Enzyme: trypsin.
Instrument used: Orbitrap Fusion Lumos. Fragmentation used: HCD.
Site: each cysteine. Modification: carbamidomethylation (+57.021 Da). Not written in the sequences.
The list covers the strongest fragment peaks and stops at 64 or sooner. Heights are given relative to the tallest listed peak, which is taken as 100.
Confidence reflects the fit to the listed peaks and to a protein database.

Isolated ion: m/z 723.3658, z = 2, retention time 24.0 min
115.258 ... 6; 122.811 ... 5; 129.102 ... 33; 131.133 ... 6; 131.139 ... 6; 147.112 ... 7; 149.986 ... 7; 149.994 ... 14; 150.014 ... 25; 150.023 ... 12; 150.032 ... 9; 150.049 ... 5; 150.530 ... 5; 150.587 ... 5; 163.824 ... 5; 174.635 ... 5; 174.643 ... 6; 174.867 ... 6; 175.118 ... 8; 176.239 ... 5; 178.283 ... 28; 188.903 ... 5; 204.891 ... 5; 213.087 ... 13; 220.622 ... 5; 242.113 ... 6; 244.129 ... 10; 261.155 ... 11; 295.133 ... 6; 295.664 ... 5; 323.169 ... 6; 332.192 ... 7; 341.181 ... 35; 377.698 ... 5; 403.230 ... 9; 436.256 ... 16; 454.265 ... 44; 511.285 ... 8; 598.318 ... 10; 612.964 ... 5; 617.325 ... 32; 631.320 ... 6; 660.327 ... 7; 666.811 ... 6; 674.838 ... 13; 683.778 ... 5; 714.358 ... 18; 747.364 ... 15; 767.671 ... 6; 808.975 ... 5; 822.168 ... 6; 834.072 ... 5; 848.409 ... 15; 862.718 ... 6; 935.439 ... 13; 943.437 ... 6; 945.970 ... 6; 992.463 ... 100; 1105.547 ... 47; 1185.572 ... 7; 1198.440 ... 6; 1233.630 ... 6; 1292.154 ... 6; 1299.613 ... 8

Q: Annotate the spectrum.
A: {"147.11": "y1", "261.16": "y2", "332.19": "y3", "403.23": "y4", "660.33": "y7", "747.36": "y8", "848.41": "y9", "935.44": "y10", "992.46": "y11", "1105.55": "y12", "1233.63": "y13", "617.33": "y13 2+", "674.84": "y14 2+", "213.09": "b2", "341.18": "b3", "454.27": "b4", "511.29": "b5", "598.32": "b6", "1185.57": "b13", "1299.61": "b14", "129.10": "y1-H2O", "244.13": "y2-NH3", "323.17": "b3-H2O", "436.26": "b4-H2O", "714.36": "precursor-H2O 2+"}

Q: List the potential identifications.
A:
1. PDKIGSTSGAEAANK	99%

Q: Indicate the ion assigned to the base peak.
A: Identity of m/z 992.463: y11 - the last 11 residues (GSTSGAEAANK), charge 1+.

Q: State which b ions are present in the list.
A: b2, b3, b4, b5, b6, b13 and b14.

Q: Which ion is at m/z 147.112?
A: You are looking at y1 at m/z 147.112, which corresponds to the last residue (K), charge 1+.

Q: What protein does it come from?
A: Dual E2 ubiquitin-conjugating enzyme/E3 ubiquitin-protein ligase BIRC6 (BIRC6, Q9NR09), residues 3944 to 3958.